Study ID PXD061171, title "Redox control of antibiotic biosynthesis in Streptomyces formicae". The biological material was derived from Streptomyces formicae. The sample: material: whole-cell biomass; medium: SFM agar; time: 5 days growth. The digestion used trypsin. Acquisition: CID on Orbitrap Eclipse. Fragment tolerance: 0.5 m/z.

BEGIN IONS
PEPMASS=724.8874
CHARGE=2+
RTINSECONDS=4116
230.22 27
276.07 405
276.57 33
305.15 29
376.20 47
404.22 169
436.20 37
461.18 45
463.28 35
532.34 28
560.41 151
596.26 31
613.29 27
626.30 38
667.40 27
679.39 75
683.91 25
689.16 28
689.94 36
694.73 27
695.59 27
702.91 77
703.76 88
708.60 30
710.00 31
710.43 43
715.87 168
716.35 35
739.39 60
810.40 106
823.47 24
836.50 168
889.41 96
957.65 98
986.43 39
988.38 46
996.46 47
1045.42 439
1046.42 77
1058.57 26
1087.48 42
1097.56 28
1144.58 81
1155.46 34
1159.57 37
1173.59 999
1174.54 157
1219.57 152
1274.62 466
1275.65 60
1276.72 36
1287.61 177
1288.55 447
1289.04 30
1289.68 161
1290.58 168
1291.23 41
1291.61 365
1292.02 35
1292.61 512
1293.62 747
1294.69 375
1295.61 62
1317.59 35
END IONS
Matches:
1. [TMTpro]-GTYLAFTDTR	99%
Modified residues: a TMTpro tag on the N-terminus; Intensity explained: 33%; Protein: Neopullulanase / Maltodextrin glucosidase (KY5_2221c, A0A291Q692); Location: 317-326; Protein's organism: Streptomyces formicae; Precursor neutral mass: 1447.760 Da
What each peak is:
- 1173.59: b8
- 1274.62: b9
- 276.07: y2
- 715.87: p-H2O++
- 1174.54: b8 isotope
- 810.40: b5
- 957.65: b6
- 1275.65: b9 isotope
- 739.39: b4
- 710.43: y6
- 1087.48: y9
- 986.43: y8
- 626.30: b3
- 463.28: b2
- 1058.57: b7
- 823.47: y7